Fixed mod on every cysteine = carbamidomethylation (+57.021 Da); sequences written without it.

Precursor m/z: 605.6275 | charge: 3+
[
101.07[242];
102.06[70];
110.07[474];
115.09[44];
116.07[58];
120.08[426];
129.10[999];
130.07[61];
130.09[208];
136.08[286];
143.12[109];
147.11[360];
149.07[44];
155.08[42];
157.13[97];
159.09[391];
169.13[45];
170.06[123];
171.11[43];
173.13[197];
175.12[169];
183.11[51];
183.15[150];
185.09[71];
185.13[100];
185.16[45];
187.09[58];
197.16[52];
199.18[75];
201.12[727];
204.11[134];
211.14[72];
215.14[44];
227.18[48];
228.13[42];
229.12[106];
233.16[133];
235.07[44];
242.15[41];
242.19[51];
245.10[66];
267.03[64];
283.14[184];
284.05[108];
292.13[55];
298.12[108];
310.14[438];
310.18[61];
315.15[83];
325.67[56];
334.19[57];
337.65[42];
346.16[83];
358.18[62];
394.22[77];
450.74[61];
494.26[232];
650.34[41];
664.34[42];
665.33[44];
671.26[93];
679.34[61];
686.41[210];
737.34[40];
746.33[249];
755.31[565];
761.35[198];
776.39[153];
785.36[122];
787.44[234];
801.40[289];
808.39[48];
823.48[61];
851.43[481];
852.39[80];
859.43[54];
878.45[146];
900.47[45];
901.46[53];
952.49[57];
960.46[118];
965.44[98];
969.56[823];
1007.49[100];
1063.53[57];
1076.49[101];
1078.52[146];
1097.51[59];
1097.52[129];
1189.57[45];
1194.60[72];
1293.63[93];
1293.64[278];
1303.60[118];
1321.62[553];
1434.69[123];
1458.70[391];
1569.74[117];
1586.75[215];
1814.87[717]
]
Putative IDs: {"DLQHRLDEAENLAM[+31.9898]K": 0.90}
Calculated mass: 1813.8629 Da; Backbone bonds with an ion: 10 of 14; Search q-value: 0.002; Measured neutral mass: 1813.861 Da; Order taken from the database: D1-L2, H4-R5, L6-D7, E10-N11
Ions assigned: y1 (147.11) | y2 (310.14) | y4 (494.26) | y6 (737.34) | y7 (808.39) | y12 (1458.70) | y13 (1586.75) | b2 (229.12) | b5 (650.34) | b5^2+ (325.67) | b7 (878.45) | b8 (1007.49) | b9 (1078.52) | b11 (1321.62) | b12 (1434.69) | y1-H2O (129.10) | y1-NH3 (130.09) | y2-H2O (292.13) | y13-NH3 (1569.74) | y13-NH3^2+ (785.36) | b10-H2O (1189.57) | b11-H2O (1303.60) | a2 (201.12) | prec (1814.87) | imm(Q) (101.07) | imm(E) (102.06) | imm(H) (110.07)

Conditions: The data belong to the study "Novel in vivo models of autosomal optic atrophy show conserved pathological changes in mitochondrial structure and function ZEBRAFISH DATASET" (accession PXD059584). Sample: Danio rerio. Experimental condition: material: larval heads. Enzyme used for proteolysis: trypsin. The experiment used Q Exactive as its mass spectrometer. Processing: isotope clusters collapsed and converted to charge 1; other peaks left as measured.